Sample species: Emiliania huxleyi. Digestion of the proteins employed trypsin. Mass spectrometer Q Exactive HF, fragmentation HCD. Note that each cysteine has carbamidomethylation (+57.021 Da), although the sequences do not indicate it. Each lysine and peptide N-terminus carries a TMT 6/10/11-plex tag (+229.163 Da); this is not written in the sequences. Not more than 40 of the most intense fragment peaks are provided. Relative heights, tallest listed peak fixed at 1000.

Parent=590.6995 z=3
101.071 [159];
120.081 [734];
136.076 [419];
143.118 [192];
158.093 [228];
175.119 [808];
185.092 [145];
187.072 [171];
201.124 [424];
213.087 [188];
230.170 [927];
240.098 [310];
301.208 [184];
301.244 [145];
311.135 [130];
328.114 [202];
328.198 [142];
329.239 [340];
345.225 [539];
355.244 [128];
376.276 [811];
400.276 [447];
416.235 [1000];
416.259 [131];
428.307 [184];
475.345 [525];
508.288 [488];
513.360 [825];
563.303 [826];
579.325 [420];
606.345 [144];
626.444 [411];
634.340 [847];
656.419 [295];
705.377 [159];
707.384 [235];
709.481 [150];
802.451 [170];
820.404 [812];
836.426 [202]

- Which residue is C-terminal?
  Lysine, i.e. K.

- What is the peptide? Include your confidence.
  1. VALLTQIPDDVK, high, 99%

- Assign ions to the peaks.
  376.276: y1, 475.345: y2, 802.451: y5, 329.239: b1, 400.276: b2, 513.360: b3, 626.444: b4, 709.481: b5-H2O, 301.244: a1, 328.114: internal-PDD, 101.071: Imm-Q, 230.170: tag ion

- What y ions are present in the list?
  y1, y2 and y5.

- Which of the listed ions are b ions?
  b1, b2, b3 and b4.